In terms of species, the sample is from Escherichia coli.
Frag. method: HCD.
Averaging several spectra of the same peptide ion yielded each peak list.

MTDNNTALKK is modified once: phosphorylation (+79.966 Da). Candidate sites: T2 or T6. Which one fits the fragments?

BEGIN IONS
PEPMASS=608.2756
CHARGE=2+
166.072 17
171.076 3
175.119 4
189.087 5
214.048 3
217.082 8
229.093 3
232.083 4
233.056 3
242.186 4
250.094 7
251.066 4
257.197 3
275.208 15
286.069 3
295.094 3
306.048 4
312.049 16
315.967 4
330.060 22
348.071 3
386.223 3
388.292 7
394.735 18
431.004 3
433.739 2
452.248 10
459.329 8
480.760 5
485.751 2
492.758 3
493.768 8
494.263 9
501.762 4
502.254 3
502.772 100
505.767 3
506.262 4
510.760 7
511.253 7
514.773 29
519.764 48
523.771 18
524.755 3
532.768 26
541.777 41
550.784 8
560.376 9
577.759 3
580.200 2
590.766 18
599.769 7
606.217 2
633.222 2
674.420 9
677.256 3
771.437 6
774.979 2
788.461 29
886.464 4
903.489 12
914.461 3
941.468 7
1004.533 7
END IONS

The site turns out to be T2: MT[+79.9663]DNNTALKK. Looking at y7^2 at 394.735, y7 at 788.461 and y8 at 903.489, the match is with T2, not with T6.

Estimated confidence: 99%
Annotated peaks:
257.197  y2-18
275.208  y2
386.223  y7-17^2
388.292  y3
394.735  y7^2
452.248  y8^2
459.329  y4
493.768  y9-98^2
494.263  y9-98^2+i
560.376  y5
674.420  y6
771.437  y7-17
788.461  y7
886.464  y8-17
903.489  y8